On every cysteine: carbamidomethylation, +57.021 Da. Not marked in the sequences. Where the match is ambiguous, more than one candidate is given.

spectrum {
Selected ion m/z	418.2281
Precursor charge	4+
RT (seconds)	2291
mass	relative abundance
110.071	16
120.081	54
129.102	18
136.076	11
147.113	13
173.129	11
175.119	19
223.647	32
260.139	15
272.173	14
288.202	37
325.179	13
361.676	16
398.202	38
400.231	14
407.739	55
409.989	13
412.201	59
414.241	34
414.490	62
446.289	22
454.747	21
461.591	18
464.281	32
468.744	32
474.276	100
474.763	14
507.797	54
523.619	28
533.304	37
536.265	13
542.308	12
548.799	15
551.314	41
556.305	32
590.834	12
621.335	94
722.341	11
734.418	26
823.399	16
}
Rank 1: TWNRAGHLLFGELR, high
Molecular formula: C76H116N24O19
Error: -0.9 ppm
Residues whose order the peaks leave open: N3-H7, F10-E12
Peak labels: 175.119: y1 | 288.202: y2 | 621.335: y5 | 734.418: y6 | 461.591: y12+++ | 523.619: y13+++ | 823.399: b7 | 412.201: b7++ | 468.744: b8++ | 260.139: a2 | 110.071: H immonium | 120.081: F immonium

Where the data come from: Recorded for this sample: run type: standard. The fragmentation method was HCD. Material: synthetic peptides.